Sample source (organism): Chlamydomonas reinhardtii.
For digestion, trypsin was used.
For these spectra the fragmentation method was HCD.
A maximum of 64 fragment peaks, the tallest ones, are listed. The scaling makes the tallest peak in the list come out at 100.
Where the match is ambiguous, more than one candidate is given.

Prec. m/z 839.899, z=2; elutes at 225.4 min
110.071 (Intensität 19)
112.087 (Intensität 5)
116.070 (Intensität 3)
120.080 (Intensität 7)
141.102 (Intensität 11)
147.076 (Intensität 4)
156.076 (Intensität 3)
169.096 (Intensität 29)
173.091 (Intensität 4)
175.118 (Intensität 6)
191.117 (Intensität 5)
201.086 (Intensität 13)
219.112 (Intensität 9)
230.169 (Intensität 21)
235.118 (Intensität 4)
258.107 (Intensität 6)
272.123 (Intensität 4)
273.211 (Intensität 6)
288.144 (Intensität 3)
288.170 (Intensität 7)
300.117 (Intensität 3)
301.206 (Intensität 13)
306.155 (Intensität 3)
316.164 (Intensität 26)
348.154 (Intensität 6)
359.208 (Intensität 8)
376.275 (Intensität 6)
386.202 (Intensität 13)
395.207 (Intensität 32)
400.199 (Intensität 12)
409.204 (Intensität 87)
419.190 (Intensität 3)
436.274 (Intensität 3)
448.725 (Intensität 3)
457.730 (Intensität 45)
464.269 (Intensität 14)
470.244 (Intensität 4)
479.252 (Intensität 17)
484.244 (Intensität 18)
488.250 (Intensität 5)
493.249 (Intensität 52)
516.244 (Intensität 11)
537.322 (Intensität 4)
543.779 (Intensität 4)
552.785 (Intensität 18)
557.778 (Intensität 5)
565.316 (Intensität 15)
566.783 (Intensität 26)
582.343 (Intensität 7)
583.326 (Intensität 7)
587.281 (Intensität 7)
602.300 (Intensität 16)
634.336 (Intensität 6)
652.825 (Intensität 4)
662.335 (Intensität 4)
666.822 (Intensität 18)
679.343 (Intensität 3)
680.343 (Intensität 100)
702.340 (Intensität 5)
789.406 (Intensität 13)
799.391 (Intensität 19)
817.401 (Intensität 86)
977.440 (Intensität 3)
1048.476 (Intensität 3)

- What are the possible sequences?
  (+229.16)-AYTN(+0.98)HPAFAEAEGA
Certainty: almost certain
Close rivals: none found

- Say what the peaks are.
    110.071 Imm-H
  120.080 Imm-F
  141.102 PA-CO internal
  147.076 y2
  169.096 PA internal
  173.091 AE-CO internal
  191.117 AF-CO internal
  201.086 AE internal
  219.112 AF internal
  230.169 intact tag
  235.118 HP internal
  258.107 y3-H2O
  272.123 AEA internal
  273.211 a1
  301.206 b1
  306.155 HPA internal
  316.164 PAF internal
  348.154 FAE internal
  419.190 AFAE internal
  436.274 a2
  464.269 b2
  484.244 b7-H2O++
  493.249 b7++
  516.244 PAFAE internal
  537.322 a3
  557.778 b8-H2O++
  565.316 b3
  566.783 b8++
  587.281 PAFAEA internal
  602.300 b9++
  662.335 b4-H2O
  666.822 b10++
  680.343 b4
  702.340 b11++
  789.406 a5
  799.391 b5-H2O
  817.401 b5

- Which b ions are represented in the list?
  b1, b2, b3, b4, b5, b7, b8, b9, b10 and b11.

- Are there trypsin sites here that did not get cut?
  The peptide contains none.

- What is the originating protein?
  Flagellar radial spoke protein 3 (RSP3, P12759), residues 503 to 516.

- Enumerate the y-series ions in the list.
  y2.